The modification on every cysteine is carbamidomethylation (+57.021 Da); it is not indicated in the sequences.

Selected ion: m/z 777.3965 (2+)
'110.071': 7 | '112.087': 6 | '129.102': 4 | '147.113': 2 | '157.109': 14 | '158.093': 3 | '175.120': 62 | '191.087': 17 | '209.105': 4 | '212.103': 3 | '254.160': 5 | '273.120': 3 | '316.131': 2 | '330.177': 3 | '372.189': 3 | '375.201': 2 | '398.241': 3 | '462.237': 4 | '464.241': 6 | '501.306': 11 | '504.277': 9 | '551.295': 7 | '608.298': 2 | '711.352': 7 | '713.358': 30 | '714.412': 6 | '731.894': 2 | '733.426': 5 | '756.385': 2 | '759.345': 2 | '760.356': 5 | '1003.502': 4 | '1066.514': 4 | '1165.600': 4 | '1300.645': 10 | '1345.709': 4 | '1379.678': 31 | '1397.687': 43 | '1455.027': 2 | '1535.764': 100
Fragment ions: 175.120 (y1); 1003.502 (y10); 1300.645 (y13); 1397.687 (y14); 254.160 (b2); 551.295 (b5); 1066.514 (b11); 1379.678 (b14); 157.109 (y1-H2O); 158.093 (y1-NH3); 273.120 (y2-NH3); 372.189 (y3-NH3); 759.345 (y7-NH3); 112.087 (R-NH3 immonium)
Interpretation: RPPAEVGAACGVVDR
Match confidence: fairly confident
Lower-ranked matches: nothing close
Modifications: only the fixed ones
Chemical formula: C64H108N22O21S
Theoretical neutral mass: 1552.7780 Da
Mass error: +0.3 ppm
Explained intensity: 44%
Backbone bonds with an ion: 5 of 14
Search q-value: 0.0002
Protein match: Nucleic acid/nucleotide deaminase of polymorphic system toxin (SRIMR7_10590, A0ABY3YZ05)
Organism: Streptomyces rimosus
Measured neutral mass: 1552.778 Da
Order not shown by the fragments: P3-E5, V6-G11, V12-D14

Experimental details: The sample is from Streptomyces rimosus subsp. rimosus. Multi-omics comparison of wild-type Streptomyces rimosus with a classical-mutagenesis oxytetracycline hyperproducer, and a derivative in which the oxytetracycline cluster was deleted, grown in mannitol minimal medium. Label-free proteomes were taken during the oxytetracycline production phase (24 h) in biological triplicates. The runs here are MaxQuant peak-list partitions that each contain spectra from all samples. Conditions of this sample: material: cells. Digest: trypsin. The measurements were made on Q Exactive HF. Peaks come from MaxQuant's processed lists, in which most multiply charged fragments are given as 1+.